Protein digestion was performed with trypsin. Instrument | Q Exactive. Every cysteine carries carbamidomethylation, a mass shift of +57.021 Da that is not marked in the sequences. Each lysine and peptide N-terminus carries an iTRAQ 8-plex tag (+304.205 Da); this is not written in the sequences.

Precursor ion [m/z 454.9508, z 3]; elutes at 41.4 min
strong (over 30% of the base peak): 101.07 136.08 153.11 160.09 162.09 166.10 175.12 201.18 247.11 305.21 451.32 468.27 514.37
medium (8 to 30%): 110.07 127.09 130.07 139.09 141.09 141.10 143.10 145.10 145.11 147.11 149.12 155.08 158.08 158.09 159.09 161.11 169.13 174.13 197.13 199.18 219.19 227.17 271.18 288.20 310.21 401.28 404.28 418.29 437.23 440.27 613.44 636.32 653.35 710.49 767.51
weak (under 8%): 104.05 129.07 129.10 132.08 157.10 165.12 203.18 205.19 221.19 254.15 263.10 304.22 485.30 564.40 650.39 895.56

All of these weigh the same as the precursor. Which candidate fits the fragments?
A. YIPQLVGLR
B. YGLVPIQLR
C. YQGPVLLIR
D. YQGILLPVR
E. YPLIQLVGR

Selected: C, YQGPVLLIR. How many b and y ions does each candidate match? 4 for A, 4 for B, 10 for C, 6 for D and 3 for E.

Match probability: 99%
Matched peaks: 136.08 [Imm-Y], 175.12 [y1], 468.27 [b1], 514.37 [y4], 101.07 [Imm-Q], 401.28 [y3], 767.51 [y7], 613.44 [y5], 440.27 [a1], 710.49 [y6], 653.35 [b3], 288.20 [y2], 636.32 [b3-NH3], 271.18 [y2-NH3], 158.09 [y1-NH3], 310.21 [internal PVL], 254.15 [internal GPV], 895.56 [y8]